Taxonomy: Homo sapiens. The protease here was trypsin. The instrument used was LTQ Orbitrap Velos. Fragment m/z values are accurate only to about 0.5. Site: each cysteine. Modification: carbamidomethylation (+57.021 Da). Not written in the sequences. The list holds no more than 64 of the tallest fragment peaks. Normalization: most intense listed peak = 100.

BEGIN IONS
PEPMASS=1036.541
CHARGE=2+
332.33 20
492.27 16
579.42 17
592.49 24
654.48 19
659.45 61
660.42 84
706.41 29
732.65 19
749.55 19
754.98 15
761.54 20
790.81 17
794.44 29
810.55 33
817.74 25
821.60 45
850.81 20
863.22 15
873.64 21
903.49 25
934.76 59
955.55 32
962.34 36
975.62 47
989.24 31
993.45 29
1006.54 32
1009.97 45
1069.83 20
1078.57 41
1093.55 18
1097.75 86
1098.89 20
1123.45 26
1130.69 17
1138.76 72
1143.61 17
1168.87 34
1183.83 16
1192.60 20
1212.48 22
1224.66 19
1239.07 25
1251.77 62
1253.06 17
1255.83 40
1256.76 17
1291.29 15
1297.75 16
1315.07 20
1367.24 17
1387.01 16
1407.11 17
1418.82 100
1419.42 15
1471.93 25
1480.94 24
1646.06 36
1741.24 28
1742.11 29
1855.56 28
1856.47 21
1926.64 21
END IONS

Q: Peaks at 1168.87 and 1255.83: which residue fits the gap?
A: The observed gap, 86.96, agrees with the residue mass of serine (S), 87.03.

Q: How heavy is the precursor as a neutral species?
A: 2071.067 Da, found by subtracting 1.00728 from the m/z and multiplying the difference by 2.

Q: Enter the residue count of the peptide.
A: Its length is 18 residues.

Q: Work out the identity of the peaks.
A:
y(3): 332.33
y(5): 592.49
b(6): 654.48
y(6): 706.41
b(7): 817.74
y(7): 821.60
y(8): 934.76
b(9): 975.62
y(9): 1097.75
y(9) iso1: 1098.89
b(10): 1138.76
y(10): 1168.87
b(11): 1251.77
y(11): 1255.83
y(11) iso1: 1256.76
y(12): 1418.82
b(13): 1480.94
y(14): 1646.06
b(15): 1741.24
b(15) iso1: 1742.11

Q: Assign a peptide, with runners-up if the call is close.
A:
  DVLVNIYSAYIDNFLNAK (99%)

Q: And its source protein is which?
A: Rho guanine nucleotide exchange factor 17 (ARHGEF17, Q96PE2), residues 1155 to 1172.

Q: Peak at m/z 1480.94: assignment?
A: The peak at m/z 1480.94 belongs to b(13), i.e. the first 13 residues (DVLVNIYSAYIDN), charge 1+.

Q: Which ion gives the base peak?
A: At m/z 1418.82: y(12), corresponding to the last 12 residues (YSAYIDNFLNAK), charge 1+.

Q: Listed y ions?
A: y3, y5, y6, y7, y8, y9, y10, y11, y12 and y14.